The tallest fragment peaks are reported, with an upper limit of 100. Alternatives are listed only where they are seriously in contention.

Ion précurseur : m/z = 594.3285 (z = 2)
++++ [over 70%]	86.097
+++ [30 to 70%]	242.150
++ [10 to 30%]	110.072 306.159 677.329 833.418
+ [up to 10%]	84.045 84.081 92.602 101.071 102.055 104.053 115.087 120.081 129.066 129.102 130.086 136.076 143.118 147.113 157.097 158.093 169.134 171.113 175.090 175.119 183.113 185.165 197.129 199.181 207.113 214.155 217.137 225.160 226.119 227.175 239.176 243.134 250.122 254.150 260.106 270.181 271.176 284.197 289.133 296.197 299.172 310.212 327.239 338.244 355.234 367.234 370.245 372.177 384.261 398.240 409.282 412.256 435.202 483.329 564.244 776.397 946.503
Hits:
1. AGLLGVLEEMR (very high)
PTMs: none | Bond coverage: 9 of 10 | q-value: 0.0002 | Observed mass: 1186.642 Da | Residues the ladder does not order: A1-G2
Ion assignments: imm(L/I) (86.097); b3 (242.150); y7 (833.418); y5 (677.329); y2 (306.159); y1 (175.119); y4 (564.244); y8 (946.503); internal LL-CO (199.181); y6 (776.397); y3 (435.202); internal GV-CO (129.102); a4 (327.239); internal GL-CO (143.118); imm(M) (104.053); internal GL (171.113); internal LGV (270.181); a5 (384.261); internal LL (227.175); imm(E-H2O) (84.045); imm(E) (102.055); y1-NH3 (158.093); b2 (129.066); y2-NH3 (289.133); a3 (214.155); internal GLL (284.197); internal LE (243.134); a2 (101.071); b5 (412.256); internal GV (157.097); internal LEE (372.177); b4 (355.234)

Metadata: Cultures in LB with 2% salt (LBs20) at 25°C harvested at several OD600 values or grown in M9va with salmon serum; pellet and secretome separated, bead homogenization, TCA precipitation, trypsin digestion, nanoLC-MS/MS on Ultimate 3000 with Q Exactive. The sample: organism: Vibrio anguillarum. For digestion, trypsin was used. How were the spectra acquired? On Q Exactive, using HCD.